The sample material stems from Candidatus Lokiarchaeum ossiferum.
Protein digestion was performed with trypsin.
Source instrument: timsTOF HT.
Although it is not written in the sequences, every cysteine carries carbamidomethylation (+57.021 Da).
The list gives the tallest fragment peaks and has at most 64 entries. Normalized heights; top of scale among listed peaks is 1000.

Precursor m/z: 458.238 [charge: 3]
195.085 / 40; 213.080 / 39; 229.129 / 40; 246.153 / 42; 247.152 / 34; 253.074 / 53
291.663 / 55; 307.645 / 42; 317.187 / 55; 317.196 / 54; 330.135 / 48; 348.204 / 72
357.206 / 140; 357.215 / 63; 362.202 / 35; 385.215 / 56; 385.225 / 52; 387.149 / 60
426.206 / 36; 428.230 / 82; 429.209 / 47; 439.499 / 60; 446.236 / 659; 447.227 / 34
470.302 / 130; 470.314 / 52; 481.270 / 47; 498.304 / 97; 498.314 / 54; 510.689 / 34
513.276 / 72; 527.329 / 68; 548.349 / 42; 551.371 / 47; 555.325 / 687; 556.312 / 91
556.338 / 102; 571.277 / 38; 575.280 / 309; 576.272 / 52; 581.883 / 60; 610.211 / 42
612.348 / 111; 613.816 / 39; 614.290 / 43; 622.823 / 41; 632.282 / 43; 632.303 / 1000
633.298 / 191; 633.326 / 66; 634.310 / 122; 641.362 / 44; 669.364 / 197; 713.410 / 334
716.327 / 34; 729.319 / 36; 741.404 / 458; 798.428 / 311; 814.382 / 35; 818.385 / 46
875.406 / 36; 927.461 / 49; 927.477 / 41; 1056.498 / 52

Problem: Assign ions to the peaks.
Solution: y2 +AR (246.153), y3 +A (317.196), y4 +E (446.236), y5 +E (575.280), y6 +G (632.303), y7 +W (818.385), y8 +G (875.406), b3 +LRD (385.215), b4 +I (498.304), b5 +G (555.325), b6 +W (741.404), b7 +G (798.428), b8 +E (927.461), b9 +E (1056.498), y2-17 (229.129), y4-18 (428.230), y4-17 (429.209), y6-18 (614.290), y6-18^2+ (307.645), b4-17 (481.270), b6-18^2+ (362.202), a5 (527.329), a6 (713.410), int. GEEA (387.149)

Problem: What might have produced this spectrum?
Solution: LRDIGWGEEAAR
Confidence in the match: 0.99

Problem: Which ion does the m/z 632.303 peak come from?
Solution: The peak at m/z 632.303 is the ion y6, which here means the last 6 residues (GEEAAR), charge 1+.

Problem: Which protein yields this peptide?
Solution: Tetratricopeptide repeat protein (NEF87_004034, A0ABY6HYW2), residues 1554 to 1565.